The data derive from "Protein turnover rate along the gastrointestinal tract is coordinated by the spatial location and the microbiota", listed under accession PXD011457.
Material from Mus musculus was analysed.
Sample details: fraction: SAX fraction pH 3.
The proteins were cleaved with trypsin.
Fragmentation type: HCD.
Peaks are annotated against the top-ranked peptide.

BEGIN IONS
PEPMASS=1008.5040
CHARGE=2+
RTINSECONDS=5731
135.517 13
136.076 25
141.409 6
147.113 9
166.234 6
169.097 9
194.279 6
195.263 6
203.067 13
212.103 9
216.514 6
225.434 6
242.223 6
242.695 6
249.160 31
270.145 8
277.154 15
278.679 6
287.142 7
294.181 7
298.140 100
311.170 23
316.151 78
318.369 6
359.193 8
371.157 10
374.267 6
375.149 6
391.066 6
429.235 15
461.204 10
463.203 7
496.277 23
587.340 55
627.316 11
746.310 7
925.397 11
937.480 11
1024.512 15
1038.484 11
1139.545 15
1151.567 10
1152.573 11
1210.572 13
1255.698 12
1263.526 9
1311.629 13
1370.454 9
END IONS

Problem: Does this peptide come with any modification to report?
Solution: Nope.

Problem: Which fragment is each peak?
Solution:
b3-H2O 298.14
b3 316.15
imm(Y) 136.08
y4 496.28
internal-PNV 311.17
y2-NH3 277.15
b4 429.24
y10 1139.55
y9 1024.51
y11 1210.57
b2 203.07
y12 1311.63
y5 627.32
y8 937.48
internal-ADSP 371.16
internal-PN 212.10
y1 147.11
y2 294.18
internal-TADS 375.15

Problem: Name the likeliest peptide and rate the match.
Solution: DSIIYLTADSPNVMTTFK
Certainty: 0.99

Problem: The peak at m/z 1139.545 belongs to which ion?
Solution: Peak m/z 1139.545 -> y10: the last 10 residues (DSPNVMTTFK), charge 1+.

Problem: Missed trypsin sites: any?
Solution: No, none.

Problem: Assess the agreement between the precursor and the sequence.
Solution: From the calculated m/z, 1008.5033, an error of +0.6 ppm follows.